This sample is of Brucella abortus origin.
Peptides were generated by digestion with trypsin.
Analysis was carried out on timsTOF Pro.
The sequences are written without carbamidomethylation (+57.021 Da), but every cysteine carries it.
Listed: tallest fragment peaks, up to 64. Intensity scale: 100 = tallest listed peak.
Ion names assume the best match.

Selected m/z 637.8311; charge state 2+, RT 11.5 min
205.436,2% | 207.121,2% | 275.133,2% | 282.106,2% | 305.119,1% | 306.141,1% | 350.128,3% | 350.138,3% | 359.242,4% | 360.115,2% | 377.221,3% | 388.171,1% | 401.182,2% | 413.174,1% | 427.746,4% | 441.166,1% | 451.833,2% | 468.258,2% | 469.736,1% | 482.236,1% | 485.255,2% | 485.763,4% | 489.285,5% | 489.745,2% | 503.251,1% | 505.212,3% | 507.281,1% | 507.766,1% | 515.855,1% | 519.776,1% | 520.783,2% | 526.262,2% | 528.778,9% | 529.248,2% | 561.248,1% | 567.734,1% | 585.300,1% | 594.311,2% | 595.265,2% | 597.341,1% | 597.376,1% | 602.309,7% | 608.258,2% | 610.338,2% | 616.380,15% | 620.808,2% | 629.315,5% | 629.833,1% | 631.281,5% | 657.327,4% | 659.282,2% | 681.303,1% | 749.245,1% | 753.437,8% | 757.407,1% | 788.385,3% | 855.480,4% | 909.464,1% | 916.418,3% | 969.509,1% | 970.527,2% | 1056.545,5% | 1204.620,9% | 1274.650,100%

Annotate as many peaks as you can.
precursor 1274.650
y5 616.380
y9++ 528.778
y6 753.437
y10++ 602.309
a6 631.281
precursor-NH3++ 629.315
y9 1056.545
y3 359.242
y7++ 427.746
y6++ 377.221
b8 916.418
y8++ 485.255
b6 659.282
y9-H2O++ 519.776
b3 306.141
internal DTHK 482.236
y8 969.509

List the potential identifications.
AFSDTHKELAR - near certain